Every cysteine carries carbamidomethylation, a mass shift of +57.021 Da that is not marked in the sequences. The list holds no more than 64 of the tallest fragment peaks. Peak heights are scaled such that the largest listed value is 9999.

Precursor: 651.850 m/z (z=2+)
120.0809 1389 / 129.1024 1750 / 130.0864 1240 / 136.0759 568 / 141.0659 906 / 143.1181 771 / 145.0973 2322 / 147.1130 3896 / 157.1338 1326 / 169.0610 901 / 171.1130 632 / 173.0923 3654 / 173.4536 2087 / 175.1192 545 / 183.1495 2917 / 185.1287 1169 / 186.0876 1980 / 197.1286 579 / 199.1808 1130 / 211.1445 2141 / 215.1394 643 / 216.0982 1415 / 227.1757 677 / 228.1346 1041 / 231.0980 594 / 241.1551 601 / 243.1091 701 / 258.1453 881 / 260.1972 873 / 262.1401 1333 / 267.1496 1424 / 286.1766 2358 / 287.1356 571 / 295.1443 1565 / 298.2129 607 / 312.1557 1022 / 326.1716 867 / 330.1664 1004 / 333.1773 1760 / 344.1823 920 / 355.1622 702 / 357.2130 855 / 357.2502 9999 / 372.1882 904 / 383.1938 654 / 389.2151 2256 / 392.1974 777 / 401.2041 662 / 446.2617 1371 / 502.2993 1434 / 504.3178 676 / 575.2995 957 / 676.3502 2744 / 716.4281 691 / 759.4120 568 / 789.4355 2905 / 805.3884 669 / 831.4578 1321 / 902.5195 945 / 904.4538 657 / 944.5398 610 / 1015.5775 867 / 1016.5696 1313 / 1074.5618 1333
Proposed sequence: ANTNILTEIADK, 99%
Formula: C55H95N15O21
Calculated mass: 1301.6827 Da
Intensity explained: 30%
Protein: ATP synthase subunit alpha (atpA, Q8RGE0)
Location: 466-477
Species: Fusobacterium nucleatum
Residues whose order the peaks leave open: A1-N2
Interpreted peaks:
m/z 147.1130: y1
m/z 262.1401: y2
m/z 333.1773: y3
m/z 446.2617: y4
m/z 575.2995: y5
m/z 676.3502: y6
m/z 789.4355: y7
m/z 902.5195: y8
m/z 1016.5696: y9
m/z 186.0876: b2
m/z 287.1356: b3
m/z 129.1024: y1-H2O
m/z 130.0864: y1-NH3
m/z 330.1664: y6-NH3++
m/z 169.0610: b2-NH3
m/z 326.1716: internal LTE-H2O
m/z 344.1823: internal LTE

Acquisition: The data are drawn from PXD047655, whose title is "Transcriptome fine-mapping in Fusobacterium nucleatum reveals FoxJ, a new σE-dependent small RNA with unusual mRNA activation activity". Species: Fusobacterium nucleatum subsp. nucleatum ATCC 23726. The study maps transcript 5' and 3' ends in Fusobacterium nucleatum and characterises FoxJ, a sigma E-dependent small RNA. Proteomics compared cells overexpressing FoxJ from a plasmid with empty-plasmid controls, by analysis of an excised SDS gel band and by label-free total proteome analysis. Recorded for this sample: strain: ATCC 23726; material: cells; genome: NZ_CP028109.1. Digest: trypsin. Acquisition details: instrument Orbitrap Fusion, fragmentation HCD.